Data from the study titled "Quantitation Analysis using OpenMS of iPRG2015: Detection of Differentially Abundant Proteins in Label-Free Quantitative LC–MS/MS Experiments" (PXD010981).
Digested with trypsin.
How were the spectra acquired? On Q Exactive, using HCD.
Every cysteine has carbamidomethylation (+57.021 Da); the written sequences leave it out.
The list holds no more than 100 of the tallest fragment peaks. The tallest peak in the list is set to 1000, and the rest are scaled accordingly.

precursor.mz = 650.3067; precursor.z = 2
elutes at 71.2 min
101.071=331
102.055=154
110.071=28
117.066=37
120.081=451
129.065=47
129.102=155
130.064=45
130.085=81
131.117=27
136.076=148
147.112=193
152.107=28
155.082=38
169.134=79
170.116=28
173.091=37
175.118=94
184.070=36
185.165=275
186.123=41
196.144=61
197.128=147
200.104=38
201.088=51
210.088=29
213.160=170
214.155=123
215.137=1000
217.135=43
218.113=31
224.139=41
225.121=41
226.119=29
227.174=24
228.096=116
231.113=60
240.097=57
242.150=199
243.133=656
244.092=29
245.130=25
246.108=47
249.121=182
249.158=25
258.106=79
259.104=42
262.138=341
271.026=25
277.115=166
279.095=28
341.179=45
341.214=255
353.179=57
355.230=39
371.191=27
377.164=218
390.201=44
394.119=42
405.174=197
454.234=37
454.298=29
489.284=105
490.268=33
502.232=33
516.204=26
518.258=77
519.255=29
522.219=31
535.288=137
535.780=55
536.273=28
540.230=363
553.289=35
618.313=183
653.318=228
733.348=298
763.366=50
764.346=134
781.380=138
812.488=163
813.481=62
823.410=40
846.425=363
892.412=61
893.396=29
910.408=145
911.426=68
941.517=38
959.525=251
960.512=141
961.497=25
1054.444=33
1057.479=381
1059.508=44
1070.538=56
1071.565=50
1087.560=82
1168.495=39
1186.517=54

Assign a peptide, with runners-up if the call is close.
LEFEQLYDDK
Estimated confidence: 99%

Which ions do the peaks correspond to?
imm(Q) 101.07, imm(E) 102.06, imm(F) 120.08, y1-H2O 129.10, y1-NH3 130.09, imm(Y) 136.08, y1 147.11, int QL-CO 214.16, a2 215.14, b2-H2O 225.12, int EQ-H2O 240.10, int QL 242.15, b2 243.13, int EF-CO 249.12, int EQ 258.11, y2 262.14, int EF 277.12, int YD 279.10, int EQL-H2O 353.18, int EQL 371.19, y3 377.16, b3 390.20, int FEQ 405.17, int FEQL 518.26, y4-H2O 522.22, y4 540.23, y5 653.32, y6-H2O 763.37, y6-NH3 764.35, y6 781.38, y7-H2O 892.41, y7-NH3 893.40, y7 910.41, y8 1057.48, y9-H2O 1168.50, y9 1186.52

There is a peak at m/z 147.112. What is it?
The ion at m/z 147.112 is y1, corresponding to the last residue (K), charge 1+.